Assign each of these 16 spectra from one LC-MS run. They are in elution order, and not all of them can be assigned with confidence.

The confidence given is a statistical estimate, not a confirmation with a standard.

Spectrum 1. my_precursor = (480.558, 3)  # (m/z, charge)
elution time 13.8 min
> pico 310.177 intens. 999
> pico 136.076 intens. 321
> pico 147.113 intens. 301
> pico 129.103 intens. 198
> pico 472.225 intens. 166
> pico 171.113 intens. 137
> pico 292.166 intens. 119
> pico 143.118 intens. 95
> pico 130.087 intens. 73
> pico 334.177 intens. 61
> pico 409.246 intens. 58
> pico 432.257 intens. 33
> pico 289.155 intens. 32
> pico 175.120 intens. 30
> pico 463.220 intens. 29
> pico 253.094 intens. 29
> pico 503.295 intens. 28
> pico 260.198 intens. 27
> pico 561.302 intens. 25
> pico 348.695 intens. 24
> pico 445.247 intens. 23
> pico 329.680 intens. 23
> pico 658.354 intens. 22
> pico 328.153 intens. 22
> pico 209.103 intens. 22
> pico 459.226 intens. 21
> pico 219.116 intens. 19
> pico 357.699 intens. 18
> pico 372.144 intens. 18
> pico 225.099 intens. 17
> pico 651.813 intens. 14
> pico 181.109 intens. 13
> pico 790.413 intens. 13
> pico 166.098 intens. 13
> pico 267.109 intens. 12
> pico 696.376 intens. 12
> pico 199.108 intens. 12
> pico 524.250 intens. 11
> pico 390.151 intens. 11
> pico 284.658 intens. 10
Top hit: M(ox)VEHSHDQAEIK 60%; else anything else 40%
Matched peaks:
- 147.113: y1
- 260.198: y2
- 129.103: y1-H2O
- 130.087: y1-NH3
- 524.250: y9-NH3(2+)
- 219.116: a2
- 459.226: precursor-CH4SO(3+)

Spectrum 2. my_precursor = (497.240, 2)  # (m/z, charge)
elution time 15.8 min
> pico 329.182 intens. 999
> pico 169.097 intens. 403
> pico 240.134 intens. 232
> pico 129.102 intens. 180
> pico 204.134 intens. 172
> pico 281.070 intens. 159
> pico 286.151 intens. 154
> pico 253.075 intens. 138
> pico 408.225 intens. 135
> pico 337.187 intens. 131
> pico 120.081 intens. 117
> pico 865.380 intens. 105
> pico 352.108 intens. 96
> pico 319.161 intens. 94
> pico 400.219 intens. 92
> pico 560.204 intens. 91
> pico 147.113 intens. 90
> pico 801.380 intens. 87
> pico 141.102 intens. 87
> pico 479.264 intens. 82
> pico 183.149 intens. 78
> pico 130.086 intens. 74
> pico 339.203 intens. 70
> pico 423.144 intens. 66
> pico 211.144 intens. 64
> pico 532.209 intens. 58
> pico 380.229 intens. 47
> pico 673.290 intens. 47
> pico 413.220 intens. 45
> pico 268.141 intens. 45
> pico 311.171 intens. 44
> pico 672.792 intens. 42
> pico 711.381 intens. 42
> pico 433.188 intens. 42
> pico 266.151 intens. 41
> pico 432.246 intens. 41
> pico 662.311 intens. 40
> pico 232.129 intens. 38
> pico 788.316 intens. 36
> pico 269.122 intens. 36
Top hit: KPEMDM(ox)VK 45%; else KPEM(ox)DMVK 40%
The fragments leave the site open.
Matched peaks for the first candidate:
- 147.113: y1
- 865.380: y7
- 433.188: y7(2+)
- 129.102: y1-H2O
- 130.086: y1-NH3
- 801.380: y7-CH4SO
- 337.187: b3-H2O

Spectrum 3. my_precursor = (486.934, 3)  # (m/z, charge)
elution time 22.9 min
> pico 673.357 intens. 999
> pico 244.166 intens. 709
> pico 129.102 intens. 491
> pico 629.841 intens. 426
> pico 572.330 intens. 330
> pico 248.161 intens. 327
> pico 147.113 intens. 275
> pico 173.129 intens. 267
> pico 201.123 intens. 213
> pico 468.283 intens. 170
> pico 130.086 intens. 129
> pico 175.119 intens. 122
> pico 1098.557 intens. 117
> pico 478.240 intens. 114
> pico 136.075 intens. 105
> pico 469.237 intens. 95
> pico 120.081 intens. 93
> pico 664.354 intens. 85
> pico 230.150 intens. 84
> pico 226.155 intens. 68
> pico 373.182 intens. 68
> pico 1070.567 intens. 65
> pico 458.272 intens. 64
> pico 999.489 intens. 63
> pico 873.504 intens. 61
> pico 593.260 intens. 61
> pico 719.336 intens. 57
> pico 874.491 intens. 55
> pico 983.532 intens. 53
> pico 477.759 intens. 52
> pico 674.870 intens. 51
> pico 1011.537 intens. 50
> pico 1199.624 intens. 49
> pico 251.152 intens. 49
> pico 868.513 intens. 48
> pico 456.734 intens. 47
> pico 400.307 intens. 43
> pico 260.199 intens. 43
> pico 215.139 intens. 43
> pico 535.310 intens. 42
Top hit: ISDGGRPIQTSVTK 98%
Chemical formula: C61H107N19O22; Theoretical neutral mass: 1457.7838 Da; Explained intensity: 59%; Order taken from the database: G4-R6, P7-Q9, T10-V12
Matched peaks:
- 147.113: y1
- 248.161: y2
- 535.310: y5
- 873.504: y8
- 572.330: y11(2+)
- 629.841: y12(2+)
- 673.357: y13(2+)
- 201.123: b2
- 129.102: y1-H2O
- 130.086: y1-NH3
- 230.150: y2-H2O
- 664.354: y13-H2O(2+)
- 173.129: a2

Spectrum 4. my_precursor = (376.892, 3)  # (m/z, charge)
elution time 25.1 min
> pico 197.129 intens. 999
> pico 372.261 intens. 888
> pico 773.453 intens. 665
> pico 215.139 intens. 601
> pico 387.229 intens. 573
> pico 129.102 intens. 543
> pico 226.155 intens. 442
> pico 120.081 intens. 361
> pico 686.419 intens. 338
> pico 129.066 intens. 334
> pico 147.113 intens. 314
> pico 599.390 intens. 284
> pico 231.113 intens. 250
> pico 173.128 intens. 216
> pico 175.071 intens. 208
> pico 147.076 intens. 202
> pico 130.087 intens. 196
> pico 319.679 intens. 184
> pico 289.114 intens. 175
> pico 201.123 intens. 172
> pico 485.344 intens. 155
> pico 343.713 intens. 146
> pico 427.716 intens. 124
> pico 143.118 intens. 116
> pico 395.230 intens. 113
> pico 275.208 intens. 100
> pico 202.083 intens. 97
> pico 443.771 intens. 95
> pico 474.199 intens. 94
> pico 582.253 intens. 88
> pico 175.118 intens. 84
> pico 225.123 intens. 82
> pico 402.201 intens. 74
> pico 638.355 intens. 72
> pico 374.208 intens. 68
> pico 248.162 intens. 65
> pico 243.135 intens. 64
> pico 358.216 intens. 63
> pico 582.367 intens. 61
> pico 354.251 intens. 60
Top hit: IESLSNLKPK 90%
Chemical formula: C50H89N13O16; Theoretical neutral mass: 1127.6550 Da; Explained intensity: 44%; Order taken from the database: I1-E2, S3-L4, K8-P9
Matched peaks:
- 147.113: y1
- 372.261: y3
- 485.344: y4
- 599.390: y5
- 686.419: y6
- 343.713: y6(2+)
- 443.771: y8(2+)
- 243.135: b2
- 129.102: y1-H2O
- 130.087: y1-NH3
- 226.155: y2-H2O
- 354.251: y3-H2O
- 225.123: b2-H2O
- 215.139: a2
- 402.201: SLSN internal

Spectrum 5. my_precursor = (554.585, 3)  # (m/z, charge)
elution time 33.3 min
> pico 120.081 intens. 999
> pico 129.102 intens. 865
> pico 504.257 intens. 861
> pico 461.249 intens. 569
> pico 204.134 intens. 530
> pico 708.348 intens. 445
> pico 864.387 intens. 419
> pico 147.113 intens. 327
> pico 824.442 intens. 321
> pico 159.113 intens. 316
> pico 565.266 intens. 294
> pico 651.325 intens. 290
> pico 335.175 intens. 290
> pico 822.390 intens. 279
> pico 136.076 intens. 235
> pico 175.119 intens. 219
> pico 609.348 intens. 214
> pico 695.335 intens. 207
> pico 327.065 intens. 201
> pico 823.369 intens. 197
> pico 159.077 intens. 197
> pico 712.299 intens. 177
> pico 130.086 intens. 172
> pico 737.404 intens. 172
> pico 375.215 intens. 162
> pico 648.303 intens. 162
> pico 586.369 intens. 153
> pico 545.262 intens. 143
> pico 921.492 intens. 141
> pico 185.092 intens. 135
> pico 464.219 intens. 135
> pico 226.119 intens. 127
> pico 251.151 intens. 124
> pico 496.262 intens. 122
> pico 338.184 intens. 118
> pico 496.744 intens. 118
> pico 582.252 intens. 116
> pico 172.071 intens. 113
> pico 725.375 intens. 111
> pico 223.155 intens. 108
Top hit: RFAEFGNQM(ox)TEMGK 99%
Chemical formula: C70H108N20O23S2; Theoretical neutral mass: 1660.7338 Da; Explained intensity: 56%; Order taken from the database: R1-A3
Matched peaks:
- 147.113: y1
- 204.134: y2
- 335.175: y3
- 464.219: y4
- 565.266: y5
- 712.299: y6
- 375.215: b3
- 504.257: b4
- 651.325: b5
- 708.348: b6
- 822.390: b7
- 129.102: y1-H2O
- 130.086: y1-NH3
- 648.303: y6-CH4SO
- 172.071: GN internal
- 120.081: immonium F

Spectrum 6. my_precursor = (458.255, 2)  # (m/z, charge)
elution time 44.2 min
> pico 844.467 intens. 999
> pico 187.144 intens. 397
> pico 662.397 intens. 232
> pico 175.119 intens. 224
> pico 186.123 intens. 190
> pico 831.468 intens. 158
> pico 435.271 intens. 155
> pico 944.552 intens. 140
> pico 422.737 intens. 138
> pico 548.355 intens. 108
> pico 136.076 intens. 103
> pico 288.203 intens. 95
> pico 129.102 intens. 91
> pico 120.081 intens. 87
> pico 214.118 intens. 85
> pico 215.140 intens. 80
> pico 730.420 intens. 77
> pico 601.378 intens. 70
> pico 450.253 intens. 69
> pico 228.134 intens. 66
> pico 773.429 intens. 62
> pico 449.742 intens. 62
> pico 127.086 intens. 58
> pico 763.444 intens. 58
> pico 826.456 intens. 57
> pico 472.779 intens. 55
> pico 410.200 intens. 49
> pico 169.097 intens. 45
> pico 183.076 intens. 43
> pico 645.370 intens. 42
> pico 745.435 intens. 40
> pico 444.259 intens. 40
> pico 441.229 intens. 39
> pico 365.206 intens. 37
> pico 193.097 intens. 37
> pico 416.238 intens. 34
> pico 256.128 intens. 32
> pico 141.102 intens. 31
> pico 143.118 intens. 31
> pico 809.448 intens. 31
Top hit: unassigned

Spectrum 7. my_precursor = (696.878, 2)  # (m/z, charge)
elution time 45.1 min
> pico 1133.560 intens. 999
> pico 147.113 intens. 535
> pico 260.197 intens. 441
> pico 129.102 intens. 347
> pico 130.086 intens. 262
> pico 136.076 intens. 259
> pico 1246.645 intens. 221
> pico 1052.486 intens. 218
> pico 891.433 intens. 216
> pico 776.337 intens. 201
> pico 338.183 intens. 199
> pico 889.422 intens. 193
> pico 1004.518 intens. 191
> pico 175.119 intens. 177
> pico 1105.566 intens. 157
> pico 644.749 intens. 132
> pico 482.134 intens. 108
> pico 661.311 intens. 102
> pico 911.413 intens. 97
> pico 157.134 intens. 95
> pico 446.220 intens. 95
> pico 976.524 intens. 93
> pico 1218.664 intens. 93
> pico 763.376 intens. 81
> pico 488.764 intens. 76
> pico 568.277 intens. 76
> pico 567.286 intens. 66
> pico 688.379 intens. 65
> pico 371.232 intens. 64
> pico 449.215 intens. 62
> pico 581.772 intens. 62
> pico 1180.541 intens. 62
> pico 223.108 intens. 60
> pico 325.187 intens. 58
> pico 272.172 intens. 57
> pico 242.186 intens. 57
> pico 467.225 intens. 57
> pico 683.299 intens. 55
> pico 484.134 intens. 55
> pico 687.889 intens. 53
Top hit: NELSRYQLELK 85%; else anything else 15%
Chemical formula: C61H101N17O20; Theoretical neutral mass: 1391.7409 Da; Explained intensity: 63%; Order taken from the database: N1-Y6
Matched peaks:
- 147.113: y1
- 260.197: y2
- 763.376: b6
- 891.433: b7
- 446.220: b7(2+)
- 1004.518: b8
- 1133.560: b9
- 567.286: b9(2+)
- 1246.645: b10
- 129.102: y1-H2O
- 130.086: y1-NH3
- 242.186: y2-H2O
- 371.232: y3-H2O
- 976.524: a8
- 1105.566: a9
- 136.076: immonium Y
Another precursor seems to contribute: LTQYIDSNGMPR (2+, m/z 697.84): y1 175.119, y2 272.172, y6 661.311, y7 776.337, y8 889.422, y9 1052.486, y10 1180.541

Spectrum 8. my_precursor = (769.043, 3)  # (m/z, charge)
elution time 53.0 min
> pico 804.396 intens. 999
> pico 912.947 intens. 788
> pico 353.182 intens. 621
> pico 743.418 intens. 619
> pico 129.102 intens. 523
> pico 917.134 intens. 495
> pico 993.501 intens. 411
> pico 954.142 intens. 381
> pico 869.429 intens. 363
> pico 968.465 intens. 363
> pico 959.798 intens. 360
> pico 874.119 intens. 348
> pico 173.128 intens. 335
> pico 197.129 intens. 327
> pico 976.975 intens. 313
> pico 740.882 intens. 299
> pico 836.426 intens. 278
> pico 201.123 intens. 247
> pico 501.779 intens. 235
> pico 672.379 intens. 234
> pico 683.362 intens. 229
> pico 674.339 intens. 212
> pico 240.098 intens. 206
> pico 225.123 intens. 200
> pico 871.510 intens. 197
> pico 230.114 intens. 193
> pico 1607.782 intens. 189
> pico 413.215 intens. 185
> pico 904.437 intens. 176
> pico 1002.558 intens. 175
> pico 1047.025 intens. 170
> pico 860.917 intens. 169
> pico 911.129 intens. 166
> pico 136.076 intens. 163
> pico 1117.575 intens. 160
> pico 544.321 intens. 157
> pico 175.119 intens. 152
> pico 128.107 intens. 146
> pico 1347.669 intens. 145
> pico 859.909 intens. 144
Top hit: (pyro)-QLQQSQEDADRLQQQLHEK 90%
Chemical formula: C95H153N31O36; Theoretical neutral mass: 2304.1095 Da; Explained intensity: 38%; Order taken from the database: Q1-L2, Q6-E7, A9-L16, H17-K19
Matched peaks:
- 413.215: y3
- 683.362: y11(2+)
- 740.882: y12(2+)
- 869.429: y14(2+)
- 912.947: y15(2+)
- 976.975: y16(2+)
- 225.123: b2
- 353.182: b3
- 129.102: y1-H2O
- 860.917: y14-NH3(2+)
- 904.437: y15-NH3(2+)
- 968.465: y16-NH3(2+)
- 197.129: a2

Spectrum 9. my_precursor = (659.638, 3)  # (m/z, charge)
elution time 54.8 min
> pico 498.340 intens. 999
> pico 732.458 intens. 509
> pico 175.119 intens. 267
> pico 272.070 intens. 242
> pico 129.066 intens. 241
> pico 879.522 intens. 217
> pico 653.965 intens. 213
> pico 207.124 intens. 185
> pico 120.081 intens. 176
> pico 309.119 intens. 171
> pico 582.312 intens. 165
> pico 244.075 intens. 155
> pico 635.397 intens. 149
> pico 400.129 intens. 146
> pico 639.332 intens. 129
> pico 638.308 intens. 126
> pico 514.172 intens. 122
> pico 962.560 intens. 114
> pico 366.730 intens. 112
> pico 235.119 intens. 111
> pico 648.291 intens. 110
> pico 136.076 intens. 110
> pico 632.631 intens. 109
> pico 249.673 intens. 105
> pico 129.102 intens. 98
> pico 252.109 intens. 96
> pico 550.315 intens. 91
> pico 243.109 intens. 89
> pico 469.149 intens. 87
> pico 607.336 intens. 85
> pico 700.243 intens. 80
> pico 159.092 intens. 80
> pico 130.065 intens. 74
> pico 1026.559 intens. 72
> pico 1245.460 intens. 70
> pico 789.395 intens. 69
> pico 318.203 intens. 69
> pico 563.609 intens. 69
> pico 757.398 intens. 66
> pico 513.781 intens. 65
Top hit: (pyro)-QC(cam)QNWNHM(ox)FPHPIIR 99%
Chemical formula: C88H125N27O22S2; Theoretical neutral mass: 1975.8934 Da; Explained intensity: 82%; Order taken from the database: Q1-C2, P12-I14
Matched peaks:
- 175.119: y1
- 498.340: y4
- 249.673: y4(2+)
- 635.397: y5
- 318.203: y5(2+)
- 732.458: y6
- 366.730: y6(2+)
- 879.522: y7
- 1026.559: y8
- 513.781: y8(2+)
- 582.312: y9(2+)
- 639.332: y10(2+)
- 789.395: y12(2+)
- 272.070: b2
- 400.129: b3
- 514.172: b4
- 1245.460: b9
- 962.560: y8-CH4SO
- 550.315: y9-CH4SO(2+)
- 607.336: y10-CH4SO(2+)
- 757.398: y12-CH4SO(2+)
- 244.075: a2
- 638.308: precursor-CH4SO(3+)
- 653.965: precursor-NH3(3+)
- 207.124: PH-CO internal
- 235.119: PH internal
- 243.109: QN internal
- 252.109: NH internal
- 120.081: immonium F
- 159.092: immonium W

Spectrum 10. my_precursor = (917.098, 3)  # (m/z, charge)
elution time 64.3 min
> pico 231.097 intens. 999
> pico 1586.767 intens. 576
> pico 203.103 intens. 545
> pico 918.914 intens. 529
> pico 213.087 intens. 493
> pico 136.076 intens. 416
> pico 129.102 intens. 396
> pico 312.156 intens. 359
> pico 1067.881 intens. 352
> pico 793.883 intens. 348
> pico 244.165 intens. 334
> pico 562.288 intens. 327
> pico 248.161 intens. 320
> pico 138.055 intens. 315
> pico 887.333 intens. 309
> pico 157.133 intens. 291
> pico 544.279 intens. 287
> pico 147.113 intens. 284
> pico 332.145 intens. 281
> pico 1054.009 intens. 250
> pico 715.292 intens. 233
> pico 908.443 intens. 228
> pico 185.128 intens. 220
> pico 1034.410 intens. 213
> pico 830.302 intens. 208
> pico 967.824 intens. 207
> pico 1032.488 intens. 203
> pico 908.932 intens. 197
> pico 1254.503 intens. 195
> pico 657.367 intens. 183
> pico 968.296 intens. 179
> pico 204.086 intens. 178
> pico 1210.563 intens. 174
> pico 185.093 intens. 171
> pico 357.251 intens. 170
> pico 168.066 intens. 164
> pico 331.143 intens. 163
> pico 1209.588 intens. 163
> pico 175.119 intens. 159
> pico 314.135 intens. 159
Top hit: TETPDVYQTQPGATHTYYWYVTK 90%
Chemical formula: C127H177N29O40; Theoretical neutral mass: 2748.2708 Da; Explained intensity: 49%; Order taken from the database: T1-E2, P4-V6, Y7-Q8, T9-Q10, P11-V21
Matched peaks:
- 147.113: y1
- 248.161: y2
- 1586.767: y13
- 793.883: y13(2+)
- 908.443: y15(2+)
- 1054.009: y17(2+)
- 1209.588: y20(2+)
- 231.097: b2
- 332.145: b3
- 129.102: y1-H2O
- 213.087: b2-H2O
- 314.135: b3-H2O
- 203.103: a2
- 312.156: PDV internal
- 136.076: immonium Y

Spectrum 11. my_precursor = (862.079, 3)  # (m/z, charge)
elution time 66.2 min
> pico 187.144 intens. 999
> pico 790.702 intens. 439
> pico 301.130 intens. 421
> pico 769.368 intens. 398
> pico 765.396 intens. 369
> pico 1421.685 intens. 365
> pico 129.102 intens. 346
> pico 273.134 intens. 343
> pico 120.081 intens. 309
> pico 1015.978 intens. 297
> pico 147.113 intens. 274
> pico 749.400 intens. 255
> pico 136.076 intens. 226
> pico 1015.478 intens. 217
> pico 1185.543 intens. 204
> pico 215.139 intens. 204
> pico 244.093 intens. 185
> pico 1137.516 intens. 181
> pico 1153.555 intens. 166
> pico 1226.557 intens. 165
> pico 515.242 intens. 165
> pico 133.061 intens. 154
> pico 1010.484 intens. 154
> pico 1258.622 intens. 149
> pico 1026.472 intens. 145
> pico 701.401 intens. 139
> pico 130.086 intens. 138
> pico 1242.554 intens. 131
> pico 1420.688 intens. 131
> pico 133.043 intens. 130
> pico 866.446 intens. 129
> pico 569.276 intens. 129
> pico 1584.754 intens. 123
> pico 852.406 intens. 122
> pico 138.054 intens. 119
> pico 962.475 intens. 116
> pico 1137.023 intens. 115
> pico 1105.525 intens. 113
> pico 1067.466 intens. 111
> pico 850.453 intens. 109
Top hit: TIPPMVM(ox)DKVDVSEC(cam)TPVFAGM(ox)K 50%; else TIPPM(ox)VMDKVDVSEC(cam)TPVFAGM(ox)K 40%
The fragments leave the site open.
Matched peaks for the first candidate:
- 147.113: y1
- 569.276: y5
- 765.396: y7
- 866.446: y8
- 1026.472: y9
- 1242.554: y11
- 1137.023: y20(2+)
- 1185.543: y21(2+)
- 790.702: y21(3+)
- 215.139: b2
- 129.102: y1-H2O
- 130.086: y1-NH3
- 701.401: y7-CH4SO
- 962.475: y9-CH4SO
- 1137.516: y10-H2O
- 1153.555: y21-CH4SO(2+)
- 187.144: a2
- 120.081: immonium F
- 133.043: immonium C(cam)

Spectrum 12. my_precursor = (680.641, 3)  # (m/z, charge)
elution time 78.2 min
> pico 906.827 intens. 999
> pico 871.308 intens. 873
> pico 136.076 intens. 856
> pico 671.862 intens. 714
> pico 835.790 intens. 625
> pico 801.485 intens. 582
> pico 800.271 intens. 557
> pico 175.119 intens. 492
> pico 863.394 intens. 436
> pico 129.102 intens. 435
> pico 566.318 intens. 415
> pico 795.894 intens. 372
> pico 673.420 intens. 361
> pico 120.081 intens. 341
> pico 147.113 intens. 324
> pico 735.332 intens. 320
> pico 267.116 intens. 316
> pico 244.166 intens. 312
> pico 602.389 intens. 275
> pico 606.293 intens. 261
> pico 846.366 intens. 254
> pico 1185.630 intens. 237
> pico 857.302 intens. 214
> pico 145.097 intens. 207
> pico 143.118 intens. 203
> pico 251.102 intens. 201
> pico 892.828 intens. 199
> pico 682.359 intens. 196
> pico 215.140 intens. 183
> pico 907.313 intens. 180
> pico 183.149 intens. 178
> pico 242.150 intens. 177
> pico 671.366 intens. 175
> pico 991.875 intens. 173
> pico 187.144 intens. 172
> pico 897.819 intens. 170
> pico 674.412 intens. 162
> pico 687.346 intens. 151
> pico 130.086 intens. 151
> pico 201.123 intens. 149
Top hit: MYYNVEYTIQETTC(cam)PK 90%
Chemical formula: C90H134N20O30S2; Theoretical neutral mass: 2038.9016 Da; Explained intensity: 27%; Order taken from the database: M1-I9, T12-C14
Matched peaks:
- 147.113: y1
- 244.166: y2
- 606.293: y5
- 735.332: y6
- 863.394: y7
- 129.102: y1-H2O
- 130.086: y1-NH3
- 846.366: y7-NH3
- 267.116: a2
- 136.076: immonium Y

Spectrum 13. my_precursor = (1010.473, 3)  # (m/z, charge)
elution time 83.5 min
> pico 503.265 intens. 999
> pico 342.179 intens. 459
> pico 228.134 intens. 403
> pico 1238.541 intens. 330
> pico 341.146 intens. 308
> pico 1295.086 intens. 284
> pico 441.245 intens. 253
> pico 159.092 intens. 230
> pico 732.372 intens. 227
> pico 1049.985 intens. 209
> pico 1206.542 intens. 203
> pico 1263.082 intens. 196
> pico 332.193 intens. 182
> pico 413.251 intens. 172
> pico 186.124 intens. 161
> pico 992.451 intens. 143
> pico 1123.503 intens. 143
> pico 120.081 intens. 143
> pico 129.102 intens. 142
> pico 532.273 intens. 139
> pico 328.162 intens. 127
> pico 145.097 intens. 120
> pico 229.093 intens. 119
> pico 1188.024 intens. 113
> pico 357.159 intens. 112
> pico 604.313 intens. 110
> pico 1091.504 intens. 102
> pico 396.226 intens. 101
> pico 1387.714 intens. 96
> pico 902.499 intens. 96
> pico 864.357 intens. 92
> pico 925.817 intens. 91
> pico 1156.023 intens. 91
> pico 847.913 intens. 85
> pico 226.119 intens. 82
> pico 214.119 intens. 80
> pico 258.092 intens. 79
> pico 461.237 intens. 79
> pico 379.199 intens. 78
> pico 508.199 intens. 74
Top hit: LNNVLTEM(ox)GMTDMFGDRADLSGIAEGQK 80%; else LNNVLTEMGM(ox)TDMFGDRADLSGIAEGQK 5%
The fragments leave the site open.
Matched peaks for the first candidate:
- 332.193: y3
- 461.237: y4
- 532.273: y5
- 902.499: y9
- 847.913: y16(2+)
- 1049.985: y20(2+)
- 1123.503: y21(2+)
- 1188.024: y22(2+)
- 1238.541: y23(2+)
- 1295.086: y24(2+)
- 228.134: b2
- 342.179: b3
- 441.245: b4
- 129.102: y1-H2O
- 1091.504: y21-CH4SO(2+)
- 1156.023: y22-CH4SO(2+)
- 1206.542: y23-CH4SO(2+)
- 1263.082: y24-CH4SO(2+)
- 413.251: a4
- 186.124: NV-CO internal
- 214.119: NV internal
- 229.093: NN internal
- 328.162: NNV internal
- 120.081: immonium F

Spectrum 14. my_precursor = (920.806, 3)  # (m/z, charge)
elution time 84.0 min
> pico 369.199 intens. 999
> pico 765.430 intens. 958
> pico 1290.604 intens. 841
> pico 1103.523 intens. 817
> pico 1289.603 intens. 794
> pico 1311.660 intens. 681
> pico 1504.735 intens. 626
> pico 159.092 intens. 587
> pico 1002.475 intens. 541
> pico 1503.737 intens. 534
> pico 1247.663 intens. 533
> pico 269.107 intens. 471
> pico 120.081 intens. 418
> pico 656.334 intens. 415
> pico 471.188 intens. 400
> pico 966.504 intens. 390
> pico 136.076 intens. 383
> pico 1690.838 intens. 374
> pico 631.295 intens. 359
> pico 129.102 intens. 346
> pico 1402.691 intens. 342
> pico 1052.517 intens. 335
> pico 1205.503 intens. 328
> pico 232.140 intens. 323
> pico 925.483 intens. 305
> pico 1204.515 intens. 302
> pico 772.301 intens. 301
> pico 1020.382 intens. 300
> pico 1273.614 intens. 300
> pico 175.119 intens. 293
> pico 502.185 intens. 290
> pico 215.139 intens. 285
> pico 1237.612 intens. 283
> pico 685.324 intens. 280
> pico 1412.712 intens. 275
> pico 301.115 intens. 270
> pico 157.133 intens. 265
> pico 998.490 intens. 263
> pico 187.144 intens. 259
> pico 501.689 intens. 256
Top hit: KVNFYIPPM(ox)EITPSDM(ox)TYLILSR 60%; else anything else 40%
Matched peaks:
- 175.119: y1
- 1311.660: y11
- 656.334: y11(2+)
- 1412.712: y12
- 998.490: y17(2+)
- 765.430: b6
- 1247.663: y11-CH4SO
- 471.188: PPM(ox)E internal
- 685.324: PPM(ox)EIT internal
- 120.081: immonium F
- 136.076: immonium Y

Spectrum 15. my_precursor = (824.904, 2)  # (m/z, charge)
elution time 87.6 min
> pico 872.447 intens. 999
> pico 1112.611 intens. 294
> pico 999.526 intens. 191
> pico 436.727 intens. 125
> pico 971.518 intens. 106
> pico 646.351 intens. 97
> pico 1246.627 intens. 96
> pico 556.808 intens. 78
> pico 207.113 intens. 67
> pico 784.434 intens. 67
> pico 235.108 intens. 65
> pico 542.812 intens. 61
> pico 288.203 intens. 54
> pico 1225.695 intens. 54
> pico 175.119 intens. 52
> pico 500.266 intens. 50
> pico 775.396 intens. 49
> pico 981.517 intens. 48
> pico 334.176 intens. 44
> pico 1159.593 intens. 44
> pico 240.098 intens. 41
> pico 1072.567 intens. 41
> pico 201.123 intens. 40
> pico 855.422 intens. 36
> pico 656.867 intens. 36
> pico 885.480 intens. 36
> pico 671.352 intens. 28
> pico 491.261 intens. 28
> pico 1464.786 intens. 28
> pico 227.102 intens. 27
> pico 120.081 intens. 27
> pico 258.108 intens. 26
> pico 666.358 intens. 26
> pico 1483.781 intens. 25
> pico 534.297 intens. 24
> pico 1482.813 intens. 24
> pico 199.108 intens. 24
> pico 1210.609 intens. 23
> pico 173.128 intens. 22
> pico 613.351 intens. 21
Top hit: QETAEGC(cam)KVSRVER 25%; else anything else 75%
Matched peaks:
- 175.119: y1
- 646.351: y5
- 258.108: b2
- 1072.567: y9-H2O
- 240.098: b2-H2O
Another precursor seems to contribute: SFVISHITNILSSTVPETQELR (3+, m/z 824.44): b2 235.108, y2 288.203, b3 334.176, b6 671.352, y6 775.396, b7 784.434, y7 872.447, b8 885.480, y8 971.518, b9 999.526, b10 1112.611, y10 1159.593, b11 1225.695, y11 1246.627

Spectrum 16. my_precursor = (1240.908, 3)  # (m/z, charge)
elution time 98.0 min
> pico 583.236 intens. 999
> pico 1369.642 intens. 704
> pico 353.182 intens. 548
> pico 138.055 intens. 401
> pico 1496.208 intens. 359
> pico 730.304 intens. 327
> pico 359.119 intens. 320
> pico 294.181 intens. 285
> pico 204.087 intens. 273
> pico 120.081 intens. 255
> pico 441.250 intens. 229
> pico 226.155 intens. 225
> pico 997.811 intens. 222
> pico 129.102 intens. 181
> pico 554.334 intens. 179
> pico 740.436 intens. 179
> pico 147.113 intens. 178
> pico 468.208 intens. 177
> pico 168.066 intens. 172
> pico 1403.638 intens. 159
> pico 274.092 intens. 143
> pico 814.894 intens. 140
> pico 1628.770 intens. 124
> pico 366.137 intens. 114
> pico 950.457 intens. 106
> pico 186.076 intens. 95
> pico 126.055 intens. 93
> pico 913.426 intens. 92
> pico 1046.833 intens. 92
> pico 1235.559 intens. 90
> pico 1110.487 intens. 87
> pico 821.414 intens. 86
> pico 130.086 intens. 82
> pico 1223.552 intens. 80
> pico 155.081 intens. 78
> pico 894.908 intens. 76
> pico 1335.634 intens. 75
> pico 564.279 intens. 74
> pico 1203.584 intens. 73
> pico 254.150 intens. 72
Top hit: (pyro)-QIQDDFPGVPTHLDSAVEC(cam)PKGEC(cam)MADSVLFFK 90%
Chemical formula: C164H246N40O53S3; Theoretical neutral mass: 3719.6946 Da; Explained intensity: 72%; Order taken from the database: Q1-Q3, P7-V9, P10-E18, P20-K21, G22-D27, S28-V29
Matched peaks:
- 147.113: y1
- 294.181: y2
- 441.250: y3
- 554.334: y4
- 740.436: y6
- 1403.638: y12
- 1628.770: y14
- 814.894: y14(2+)
- 894.908: y15(2+)
- 1369.642: y24(2+)
- 1496.208: y27(2+)
- 353.182: b3
- 468.208: b4
- 583.236: b5
- 730.304: b6
- 129.102: y1-H2O
- 130.086: y1-NH3
- 155.081: PG internal
- 226.155: PK internal
- 254.150: PGV internal
- 359.119: QDD internal
- 564.279: PTHLD internal
- 120.081: immonium F

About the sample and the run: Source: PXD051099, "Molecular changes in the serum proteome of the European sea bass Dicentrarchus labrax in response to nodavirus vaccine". Source organism: Dicentrarchus labrax. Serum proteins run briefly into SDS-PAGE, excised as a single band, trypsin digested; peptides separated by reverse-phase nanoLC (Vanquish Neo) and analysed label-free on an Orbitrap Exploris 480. The proteins underwent trypsin digestion. Instrument for these spectra: Orbitrap Exploris 480.